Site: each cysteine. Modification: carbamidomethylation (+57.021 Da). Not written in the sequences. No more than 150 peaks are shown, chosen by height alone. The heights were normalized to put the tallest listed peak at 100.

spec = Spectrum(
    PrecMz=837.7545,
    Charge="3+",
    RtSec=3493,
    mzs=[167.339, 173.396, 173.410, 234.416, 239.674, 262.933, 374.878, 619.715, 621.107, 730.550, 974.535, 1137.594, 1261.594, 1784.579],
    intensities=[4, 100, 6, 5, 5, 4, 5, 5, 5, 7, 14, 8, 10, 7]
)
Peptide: ELGYPVSWDVDLYGELLAVMGGK
Conf.: 60%
Other contenders: none found
Measured neutral mass: 2510.242 Da
Assignments: 974.535 -> y(10) | 1137.594 -> y(11) | 1261.594 -> b(11)

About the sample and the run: Sample source (organism): Ferrimicrobium acidiphilum DSM 19497. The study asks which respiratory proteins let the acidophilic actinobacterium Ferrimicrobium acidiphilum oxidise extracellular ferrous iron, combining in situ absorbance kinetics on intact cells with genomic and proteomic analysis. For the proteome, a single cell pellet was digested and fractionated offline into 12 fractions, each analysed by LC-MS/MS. The sample: run type: fraction series; strain: DSM 19497; material: cells; fraction: basic reverse phase fraction 04. enzyme=trypsin. The spectra come from Orbitrap Fusion, and fragmentation was by HCD.